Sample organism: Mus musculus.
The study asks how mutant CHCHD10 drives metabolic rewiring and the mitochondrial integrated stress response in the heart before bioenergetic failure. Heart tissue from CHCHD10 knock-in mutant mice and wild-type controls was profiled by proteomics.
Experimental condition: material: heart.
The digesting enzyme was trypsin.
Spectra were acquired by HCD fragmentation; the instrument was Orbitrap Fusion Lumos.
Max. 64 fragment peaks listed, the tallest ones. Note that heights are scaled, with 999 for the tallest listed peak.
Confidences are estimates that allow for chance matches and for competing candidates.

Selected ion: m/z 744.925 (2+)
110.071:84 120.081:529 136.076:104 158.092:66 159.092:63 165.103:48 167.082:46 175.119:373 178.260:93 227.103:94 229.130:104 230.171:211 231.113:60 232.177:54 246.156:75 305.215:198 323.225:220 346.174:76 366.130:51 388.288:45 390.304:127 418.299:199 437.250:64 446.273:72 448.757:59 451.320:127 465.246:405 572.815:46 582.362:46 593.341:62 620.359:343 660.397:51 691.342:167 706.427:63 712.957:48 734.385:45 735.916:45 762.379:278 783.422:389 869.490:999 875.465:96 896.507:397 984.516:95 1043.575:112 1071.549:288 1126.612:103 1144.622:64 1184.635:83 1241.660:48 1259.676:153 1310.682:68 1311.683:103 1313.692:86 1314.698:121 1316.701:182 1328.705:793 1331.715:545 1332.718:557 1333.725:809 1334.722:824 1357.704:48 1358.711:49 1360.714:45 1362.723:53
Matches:
1) [TMTpro]-LSDYLFTVAR, secure
Modified residues: a TMTpro tag on the N-terminus
Formula: C63[13C]7H110N14[15N]2O19
Calculated mass: 1487.8309 Da
Cleavages seen: 9 of 9
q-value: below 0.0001
From protein: Corrinoid adenosyltransferase MMAB (Mmab, Q9D273)
Species: Mus musculus
Order not shown by the fragments: none
Peak identities:
120.081  imm. F
136.076  imm. Y
158.092  y1-NH3
175.119  y1
229.130  y2-NH3
246.156  y2
305.215  cleaved tag
366.130  int SDY
390.304  a1
418.299  b1
446.273  y4
593.341  y5
620.359  b3
706.427  y6
735.916  precursor-H2O²⁺
783.422  b4
869.490  y7
896.507  b5
984.516  y8
1043.575  b6
1071.549  y9
1126.612  b7-H2O
1144.622  b7